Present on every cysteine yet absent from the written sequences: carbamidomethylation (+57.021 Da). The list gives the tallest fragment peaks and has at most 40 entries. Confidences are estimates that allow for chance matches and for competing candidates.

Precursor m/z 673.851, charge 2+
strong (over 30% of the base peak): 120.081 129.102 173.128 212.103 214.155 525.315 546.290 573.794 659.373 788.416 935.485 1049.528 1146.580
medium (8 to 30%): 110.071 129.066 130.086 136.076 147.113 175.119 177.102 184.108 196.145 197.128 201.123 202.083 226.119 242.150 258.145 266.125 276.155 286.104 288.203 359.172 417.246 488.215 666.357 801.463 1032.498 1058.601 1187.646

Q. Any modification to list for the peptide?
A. Yes. Modification(s): deamidation on Q8.

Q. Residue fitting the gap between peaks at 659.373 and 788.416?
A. It works out to 129.043, which fits glutamate (E) (residue mass 129.043).

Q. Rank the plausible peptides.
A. SIPNFEIQ[+0.9840]ELR (99%)

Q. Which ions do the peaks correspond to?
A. 175.119: y1 +R, 288.203: y2 +L, 417.246: y3 +E, 546.290: y4 +Q[+0.9840], 659.373: y5 +I, 788.416: y6 +E, 935.485: y7 +F, 1049.528: y8 +N, 1146.580: y9 +P, 573.794: y9^2+, 201.123: b2 +SI, 1032.498: y8-NH3, 173.128: a2, 184.108: int. PN-CO, 212.103: int. PN, 359.172: int. PNF, 488.215: int. PNFE, 120.081: imm F